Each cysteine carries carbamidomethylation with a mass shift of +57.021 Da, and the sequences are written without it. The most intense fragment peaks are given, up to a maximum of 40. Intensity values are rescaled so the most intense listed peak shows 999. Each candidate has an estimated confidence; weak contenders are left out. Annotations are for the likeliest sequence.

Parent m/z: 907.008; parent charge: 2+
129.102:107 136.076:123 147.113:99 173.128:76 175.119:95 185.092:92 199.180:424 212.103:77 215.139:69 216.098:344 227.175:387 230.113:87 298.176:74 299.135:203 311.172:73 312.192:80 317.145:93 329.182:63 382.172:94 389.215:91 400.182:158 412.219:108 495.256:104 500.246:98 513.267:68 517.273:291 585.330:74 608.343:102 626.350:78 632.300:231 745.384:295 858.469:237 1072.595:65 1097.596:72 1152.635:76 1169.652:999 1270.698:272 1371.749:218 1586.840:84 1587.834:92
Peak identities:
| m/z | ion |
|---|---|
| 129.102 | y1-H2O |
| 147.113 | y1 |
| 199.180 | a2 |
| 212.103 | int(QT-H2O) |
| 215.139 | int(TL) |
| 216.098 | int(SQ) |
| 227.175 | b2 |
| 230.113 | int(QT) |
| 299.135 | int(SQT-H2O) |
| 311.172 | int(LSQ-H2O) |
| 312.192 | int(PTL) |
| 317.145 | int(SQT) |
| 329.182 | int(LSQ) |
| 389.215 | y4 |
| 500.246 | y5-NH3 |
| 517.273 | y5 |
| 585.330 | y11^2+ |
| 626.350 | b6-H2O |
| 632.300 | y6 |
| 745.384 | y7 |
| 858.469 | y8 |
| 1072.595 | y10 |
| 1152.635 | y11-NH3 |
| 1169.652 | y11 |
| 1270.698 | y12 |
| 1371.749 | y13 |
| 1586.840 | y15 |
| 1587.834 | y15 isotope |
Peptide call: ILSQTTPTLILDQGNAK
Match confidence: 99%
Also possible: none
Modifications: none
Monoisotopic mass: 1811.9993 Da
Matched intensity: 82%
Bond coverage: 11 of 16
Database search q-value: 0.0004
Observed mass: 1812.001 Da
Stretches of unproven order: S3-Q4, T8-L9, G14-A16

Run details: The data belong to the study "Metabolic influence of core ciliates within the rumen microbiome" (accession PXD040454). Source species: Capra hircus. Rumen fluid bead-beaten in SDS/DTT lysis buffer, short SDS-PAGE clean-up, in-gel trypsin digestion, C18 ZipTip; nano-LC-MS/MS on Q Exactive HF, label-free quantification (FragPipe/MSFragger, IonQuant). Conditions of this sample: material: rumen fluid. The sample was digested using trypsin. The mass spectrometer used for acquisition was Q Exactive HF.